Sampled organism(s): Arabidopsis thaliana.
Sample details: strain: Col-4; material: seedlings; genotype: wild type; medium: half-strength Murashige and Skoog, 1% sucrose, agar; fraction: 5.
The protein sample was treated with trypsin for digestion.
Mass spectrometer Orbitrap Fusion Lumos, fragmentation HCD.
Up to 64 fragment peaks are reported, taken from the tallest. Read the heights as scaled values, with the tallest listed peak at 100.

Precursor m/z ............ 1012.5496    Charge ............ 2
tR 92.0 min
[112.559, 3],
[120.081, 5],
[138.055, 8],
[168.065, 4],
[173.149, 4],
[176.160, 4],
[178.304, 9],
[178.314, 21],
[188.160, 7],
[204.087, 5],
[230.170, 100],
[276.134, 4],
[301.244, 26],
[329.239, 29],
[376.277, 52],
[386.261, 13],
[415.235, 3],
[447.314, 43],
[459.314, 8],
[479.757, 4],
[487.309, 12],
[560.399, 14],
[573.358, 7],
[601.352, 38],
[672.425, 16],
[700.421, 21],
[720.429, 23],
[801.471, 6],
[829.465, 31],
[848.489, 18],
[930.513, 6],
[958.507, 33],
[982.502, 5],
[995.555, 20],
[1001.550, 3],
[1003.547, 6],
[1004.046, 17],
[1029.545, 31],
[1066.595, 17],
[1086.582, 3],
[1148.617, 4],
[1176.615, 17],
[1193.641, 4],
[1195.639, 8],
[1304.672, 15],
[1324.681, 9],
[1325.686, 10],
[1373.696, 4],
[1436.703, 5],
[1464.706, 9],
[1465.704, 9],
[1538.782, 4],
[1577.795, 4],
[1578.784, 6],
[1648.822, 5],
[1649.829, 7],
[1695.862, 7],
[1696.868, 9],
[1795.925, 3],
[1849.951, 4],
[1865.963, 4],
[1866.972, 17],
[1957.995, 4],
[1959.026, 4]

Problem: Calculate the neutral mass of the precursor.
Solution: Using (m/z − 1.00728) × 2, the mass is 2023.085 Da.

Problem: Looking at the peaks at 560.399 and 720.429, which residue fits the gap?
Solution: Measured gap 160.030 versus residue mass 160.031: a match to cysteine (C) with carbamidomethylation.

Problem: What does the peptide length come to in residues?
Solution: 14 residues.

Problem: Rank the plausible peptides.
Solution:
  (+229.16)-VGTNVEEAFQC(+57.02)IAK(+229.16) [very high]

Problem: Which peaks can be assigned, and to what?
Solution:
| m/z | ion |
|---|---|
| 120.081 | imm. F |
| 230.170 | cleaved tag |
| 276.134 | internal FQ |
| 301.244 | a1 |
| 329.239 | b1 |
| 376.277 | y1 |
| 386.261 | b2 |
| 447.314 | y2 |
| 459.314 | a3 |
| 487.309 | b3 |
| 560.399 | y3 |
| 573.358 | a4 |
| 601.352 | b4 |
| 672.425 | a5 |
| 700.421 | b5 |
| 720.429 | y4 |
| 801.471 | a6 |
| 829.465 | b6 |
| 848.489 | y5 |
| 930.513 | a7 |
| 958.507 | b7 |
| 995.555 | y6 |
| 1001.550 | a8 |
| 1003.547 | precursor-18^2+ |
| 1004.046 | precursor-17^2+ |
| 1029.545 | b8 |
| 1066.595 | y7 |
| 1148.617 | a9 |
| 1176.615 | b9 |
| 1195.639 | y8 |
| 1304.672 | b10 |
| 1324.681 | y9 |
| 1325.686 | y9 isotope |
| 1436.703 | a11 |
| 1464.706 | b11 |
| 1465.704 | b11 isotope |
| 1577.795 | b12 |
| 1648.822 | b13 |
| 1649.829 | b13 isotope |
| 1695.862 | y13 |
| 1696.868 | y13 isotope |

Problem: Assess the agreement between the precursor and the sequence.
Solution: The calculated m/z equals 1012.5480; accordingly, the error equals +1.6 ppm.